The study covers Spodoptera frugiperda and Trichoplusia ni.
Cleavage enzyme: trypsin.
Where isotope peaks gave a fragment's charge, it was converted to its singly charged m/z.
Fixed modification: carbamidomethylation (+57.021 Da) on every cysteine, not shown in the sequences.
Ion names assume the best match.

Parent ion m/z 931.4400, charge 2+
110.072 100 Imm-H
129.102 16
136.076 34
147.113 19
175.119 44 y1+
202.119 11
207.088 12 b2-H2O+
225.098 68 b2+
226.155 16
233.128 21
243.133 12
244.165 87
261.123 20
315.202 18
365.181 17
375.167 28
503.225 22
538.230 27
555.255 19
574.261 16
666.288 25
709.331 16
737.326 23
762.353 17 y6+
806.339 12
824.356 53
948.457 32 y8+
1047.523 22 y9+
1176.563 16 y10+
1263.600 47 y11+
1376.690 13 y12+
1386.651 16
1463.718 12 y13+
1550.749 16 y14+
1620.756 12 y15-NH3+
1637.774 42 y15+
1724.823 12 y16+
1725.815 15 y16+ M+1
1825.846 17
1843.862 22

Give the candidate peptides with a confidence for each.
HSSSSLSEVSVACLQDR (prob. 0.99)

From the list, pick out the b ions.
b2.

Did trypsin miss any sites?
None.

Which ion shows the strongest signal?
At m/z 110.072 the ion is Imm-H, which denotes the immonium ion of histidine.

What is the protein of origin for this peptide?
Uncharacterized protein LOC118275215 isoform X1 (LOC118275215, A0A9R0DT27, Spodoptera frugiperda), residues 485 to 501 (not unique: other genes encoding it, 2).